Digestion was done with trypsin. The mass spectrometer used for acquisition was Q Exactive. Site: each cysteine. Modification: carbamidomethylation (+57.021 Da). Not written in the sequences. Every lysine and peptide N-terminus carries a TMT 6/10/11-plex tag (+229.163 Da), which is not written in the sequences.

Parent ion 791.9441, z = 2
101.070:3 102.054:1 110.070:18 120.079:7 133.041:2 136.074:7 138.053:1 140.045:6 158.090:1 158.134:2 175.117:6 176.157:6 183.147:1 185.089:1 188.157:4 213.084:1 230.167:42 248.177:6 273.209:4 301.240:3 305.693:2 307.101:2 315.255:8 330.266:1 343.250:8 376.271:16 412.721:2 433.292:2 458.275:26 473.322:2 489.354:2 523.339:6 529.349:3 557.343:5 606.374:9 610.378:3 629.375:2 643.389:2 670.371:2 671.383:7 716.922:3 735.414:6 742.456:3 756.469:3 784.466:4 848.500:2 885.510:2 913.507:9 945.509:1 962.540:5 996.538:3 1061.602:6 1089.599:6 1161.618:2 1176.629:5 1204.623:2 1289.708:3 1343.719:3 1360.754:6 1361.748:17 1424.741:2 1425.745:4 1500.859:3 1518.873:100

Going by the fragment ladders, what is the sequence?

The neutral mass is 1581.874 Da for the 2+ precursor at m/z 791.9441.

Start at 19.018 (water plus a proton) and follow the y series from the C-terminus:
y1 376.271: +357.253 = K(+229.16)
y2 523.339: +147.068 = F
y3 670.371: +147.032 = M(+15.99)
What is left from the last y ion to MH+: 912.51 = a gap, not read here

The b ladder begins at 1.007 (a proton) and is read from the N-terminus:
b1 343.250: +342.243 = L/I with the terminal +229.16
b2 458.275: +115.025 = D
b3 557.343: +99.068 = V
b4 671.383: +114.040 = N
b5 784.466: +113.083 = L/I
b6 913.507: +129.041 = E
Going from the last b ion to the whole peptide (MH+ minus water): 651.36 = a gap, not read here

Peptide: LDVNLEM[+15.9949]FK | calculated mass: 1581.884 Da. Caveat: nothing in these steps tells L from I.

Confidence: 99%
Peak identities: imm E = 102.054, imm F = 120.079, whole tag = 230.167, a1 = 315.255, b1 = 343.250, y1 = 376.271, b2 = 458.275, y2 = 523.339, a3 = 529.349, b3 = 557.343, y3-CH4SO = 606.374, a4 = 643.389, y3 = 670.371, b4 = 671.383, y4-CH4SO = 735.414, a5 = 756.469, b5 = 784.466, y5-CH4SO = 848.500, a6 = 885.510, b6 = 913.507, y6-CH4SO = 962.540, b7-CH4SO = 996.538, y7-CH4SO = 1061.602, y8-CH4SO = 1176.629